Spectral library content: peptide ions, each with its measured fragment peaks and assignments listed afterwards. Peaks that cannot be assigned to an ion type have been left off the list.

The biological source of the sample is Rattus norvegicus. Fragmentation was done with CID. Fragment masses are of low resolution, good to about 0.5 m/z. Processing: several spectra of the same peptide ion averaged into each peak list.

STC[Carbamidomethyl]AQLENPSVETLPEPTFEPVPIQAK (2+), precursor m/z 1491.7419
556.4	7	y(5)
752.5	6	y(7)
753.5	1	y(7) M+1
881.6	2	y(8)
887.4	3	b(8)-NH3
904.4	3	b(8)
1028.5	2	y(9)
1169.5	4	b(11)-H2O
1187.5	7	b(11)
1188.5	2	b(11) M+1
1226.6	21	y(11)
1227.6	4	y(11) M+1
1316.4	4	b(12)
1399.6	2	b(13)-H2O
1417.5	4	b(13)
1418.6	3	b(13) M+1
1434.7	3	y(13)-H2O
1452.7	100	y(13)
1453.7	24	y(13) M+1
1512.6	4	b(14)-H2O
1530.6	14	b(14)
1531.6	4	b(14) M+1
1565.7	10	y(14)
1566.8	3	y(14) M+1
1666.8	9	y(15)
1667.8	3	y(15) M+1
1756.6	9	b(16)
1757.6	3	b(16) M+1
1777.9	4	y(16)-H2O
1795.8	19	y(16)
1796.9	6	y(16) M+1
1894.9	2	y(17)
1895.9	1	y(17) M+1
Match probability: 0.99